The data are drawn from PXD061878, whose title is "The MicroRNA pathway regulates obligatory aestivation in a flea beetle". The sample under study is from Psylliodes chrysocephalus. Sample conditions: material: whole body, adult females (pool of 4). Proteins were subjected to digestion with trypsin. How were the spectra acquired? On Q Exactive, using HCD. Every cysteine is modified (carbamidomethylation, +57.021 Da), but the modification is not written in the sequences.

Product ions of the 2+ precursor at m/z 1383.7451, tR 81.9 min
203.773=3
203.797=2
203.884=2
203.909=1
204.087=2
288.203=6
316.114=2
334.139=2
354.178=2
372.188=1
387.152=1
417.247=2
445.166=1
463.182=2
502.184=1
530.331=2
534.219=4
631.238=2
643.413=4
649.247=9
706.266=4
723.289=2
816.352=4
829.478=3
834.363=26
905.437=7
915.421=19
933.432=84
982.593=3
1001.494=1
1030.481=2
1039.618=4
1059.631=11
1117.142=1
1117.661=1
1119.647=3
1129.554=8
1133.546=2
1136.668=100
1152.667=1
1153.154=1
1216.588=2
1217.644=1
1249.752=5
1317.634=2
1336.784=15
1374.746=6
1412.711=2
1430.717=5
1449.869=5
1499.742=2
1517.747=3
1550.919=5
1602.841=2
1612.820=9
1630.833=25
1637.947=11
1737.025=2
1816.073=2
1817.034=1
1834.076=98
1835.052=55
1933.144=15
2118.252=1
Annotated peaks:
1136.668,y10
1834.076,y17
933.432,b9
834.363,b8
1630.833,b16
915.421,b9-H2O
1336.784,y12
1933.144,y18
1637.947,y15
1059.631,y20++
1612.820,b16-H2O
649.247,b6
1129.554,b11
905.437,a9
288.203,y2
1374.746,prec-H2O++
1449.869,y13
1550.919,y14
1430.717,b14
1249.752,y11
1039.618,y9
816.352,b8-H2O
643.413,y5
706.266,b7
534.219,b5
1517.747,b15
829.478,y7
1119.647,y10-NH3
1030.481,b10
1317.634,b13
1602.841,a16
463.182,b4
530.331,y4
1216.588,b12
1816.073,y17-H2O
1737.025,y16
334.139,b3
631.238,b6-H2O
1499.742,b15-H2O
417.247,y3
316.114,GEE internal
1412.711,b14-H2O
1817.034,y17-NH3
2118.252,y20
1152.667,y22++
1117.142,y21++
372.188,ADGK internal
387.152,GEEA internal
Assignment: FGEEADGKVPVSTISIPPLGEILELR
Estimated confidence: confident, 99%
Other contenders: none in contention
Mods: none
Molecular formula: C125H204N30O40
Calculated mass: 2765.4851 Da
Mass error: -3.4 ppm
Matched intensity: 87%
Backbone bonds with an ion: 20 of 25
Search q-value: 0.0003
Species: Psylliodes chrysocephalus